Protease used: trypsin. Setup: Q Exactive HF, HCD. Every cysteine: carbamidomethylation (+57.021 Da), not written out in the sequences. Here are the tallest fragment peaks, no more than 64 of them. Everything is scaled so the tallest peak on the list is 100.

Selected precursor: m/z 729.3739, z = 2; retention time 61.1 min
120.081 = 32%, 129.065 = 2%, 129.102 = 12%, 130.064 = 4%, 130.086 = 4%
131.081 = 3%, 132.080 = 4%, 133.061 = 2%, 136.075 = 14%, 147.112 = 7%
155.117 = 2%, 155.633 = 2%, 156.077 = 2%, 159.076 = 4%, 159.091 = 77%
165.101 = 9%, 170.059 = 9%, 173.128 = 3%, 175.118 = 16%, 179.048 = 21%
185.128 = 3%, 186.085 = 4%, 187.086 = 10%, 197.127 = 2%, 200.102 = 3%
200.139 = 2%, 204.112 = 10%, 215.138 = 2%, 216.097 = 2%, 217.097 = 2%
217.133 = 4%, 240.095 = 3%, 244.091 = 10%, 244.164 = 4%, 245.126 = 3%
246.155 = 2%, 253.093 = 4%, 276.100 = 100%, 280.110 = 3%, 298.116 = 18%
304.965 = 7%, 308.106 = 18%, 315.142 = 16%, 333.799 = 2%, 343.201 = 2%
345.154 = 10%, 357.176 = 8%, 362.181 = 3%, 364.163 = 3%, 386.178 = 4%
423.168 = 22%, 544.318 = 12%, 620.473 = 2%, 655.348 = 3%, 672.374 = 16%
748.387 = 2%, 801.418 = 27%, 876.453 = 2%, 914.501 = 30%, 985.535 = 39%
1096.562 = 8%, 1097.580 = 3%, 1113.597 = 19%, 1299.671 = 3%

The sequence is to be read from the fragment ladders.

The neutral mass calculated from the precursor m/z 729.3739 and charge 2+ is 1456.733 Da.

Take water plus a proton (19.018) as the start and read the y series from the C-terminus:
y1 175.118: +156.100 = R
y2 246.155: +71.037 = A
y? 544.318: +298.163 = an unassigned stretch
y? 672.374: +128.056 = Q
y? 801.418: +129.044 = E
y? 914.501: +113.083 = L/I
y? 985.535: +71.034 = A
y? 1113.597: +128.062 = Q
y? 1299.671: +186.074 = W
MH+ - last y ion: 158.07 = a gap consistent with A + S, or G + T

Beginning at a proton (1.007), read the b ions from the N-terminus:
b2 159.076: +158.069 = a gap consistent with A + S, or G + T
b3 345.154: +186.078 = W

Reading, N- to C-terminus: [158.069 Da]WQALEQ[298.163 Da]AR (unresolved stretches are given as masses). Each L may be isoleucine.

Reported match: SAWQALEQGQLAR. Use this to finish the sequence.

The gap of 158.069 is SA, calculated 158.069.
The gap of 298.163 is GQL, calculated 298.164.
Total: 1456.742 Da calculated, 1456.733 Da from the precursor.

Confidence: 0.99
Peak identities:
| m/z | ion |
|---|---|
| 175.12 | y1 +R |
| 246.16 | y2 +A |
| 544.32 | y5 +GQL |
| 672.37 | y6 +Q |
| 801.42 | y7 +E |
| 914.50 | y8 +L |
| 985.54 | y9 +A |
| 1113.60 | y10 +Q |
| 1299.67 | y11 +W |
| 159.08 | b2 +SA |
| 345.15 | b3 +W |
| 655.35 | y6-NH3 |
| 1096.56 | y10-NH3 |
| 131.08 | a2 |
| 386.18 | internal AWQ |
| 159.09 | imm. W |